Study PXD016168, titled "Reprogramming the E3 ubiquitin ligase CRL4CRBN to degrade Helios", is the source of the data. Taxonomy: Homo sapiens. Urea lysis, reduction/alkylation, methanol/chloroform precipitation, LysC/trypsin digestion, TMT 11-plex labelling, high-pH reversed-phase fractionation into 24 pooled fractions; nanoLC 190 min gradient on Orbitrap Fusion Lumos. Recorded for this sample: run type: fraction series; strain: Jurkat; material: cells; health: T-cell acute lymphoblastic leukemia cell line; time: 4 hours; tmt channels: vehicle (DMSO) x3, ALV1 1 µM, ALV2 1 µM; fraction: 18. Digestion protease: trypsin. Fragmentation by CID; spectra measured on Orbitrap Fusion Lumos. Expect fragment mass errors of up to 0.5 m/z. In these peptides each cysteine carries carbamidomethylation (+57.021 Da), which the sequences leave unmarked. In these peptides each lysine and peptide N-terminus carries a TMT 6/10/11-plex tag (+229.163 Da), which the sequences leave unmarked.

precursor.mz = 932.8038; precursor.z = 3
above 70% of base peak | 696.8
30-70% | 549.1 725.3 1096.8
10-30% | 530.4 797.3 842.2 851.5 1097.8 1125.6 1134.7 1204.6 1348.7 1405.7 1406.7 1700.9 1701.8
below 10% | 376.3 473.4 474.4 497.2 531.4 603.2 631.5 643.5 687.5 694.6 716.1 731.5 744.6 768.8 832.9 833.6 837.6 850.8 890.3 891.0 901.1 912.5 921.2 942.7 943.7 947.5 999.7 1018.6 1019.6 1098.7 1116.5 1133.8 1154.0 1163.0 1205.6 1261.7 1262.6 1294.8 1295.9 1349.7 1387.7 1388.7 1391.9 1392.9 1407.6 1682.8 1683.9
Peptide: DEEQSEADAGSGPPTPGPTTLGPK
Probability correct: 0.99
Could also be: none found
Elemental formula: C113[13C]8H192N28[15N]2O45; Calculated monoisotopic mass: 2795.3867 Da; Error: +1.0 ppm; Protein: Helicase SRCAP (SRCAP, Q6ZRS2); Location: 558-581; Neutral mass: 2795.390 Da; Residues the ladder does not order: D1-Q4, S5-E6, D8-A9, P14-T15, P18-T19
Fragment assignments: 376.3 [y1]; 473.4 [y2]; 530.4 [y3]; 643.5 [y4]; 744.6 [y5]; 942.7 [y7]; 999.7 [y8]; 1096.8 [y9]; 549.1 [y9²⁺]; 1294.8 [y11]; 1391.9 [y12]; 696.8 [y12²⁺]; 725.3 [y13²⁺]; 797.3 [y15²⁺]; 731.5 [b4]; 947.5 [b6]; 1018.6 [b7]; 1204.6 [b9]; 1261.7 [b10]; 1348.7 [b11]; 1405.7 [b12]; 1700.9 [b15]; 687.5 [y12-H2O²⁺]; 716.1 [y13-H2O²⁺]; 1116.5 [b8-NH3]; 1387.7 [b12-H2O]; 1388.7 [b12-NH3]; 694.6 [b12-H2O²⁺]; 1682.8 [b15-H2O]; 1683.9 [b15-NH3]; 842.2 [b15-H2O²⁺]; 1133.8 [b8 or b21²⁺]; 531.4 [y3 isotope]; 1019.6 [b7 isotope]; 1205.6 [b9 isotope]; 1262.6 [b10 isotope]; 1349.7 [b11 isotope]; 1392.9 [y12 isotope]; 1406.7 [b12 isotope]; 1701.8 [b15 isotope]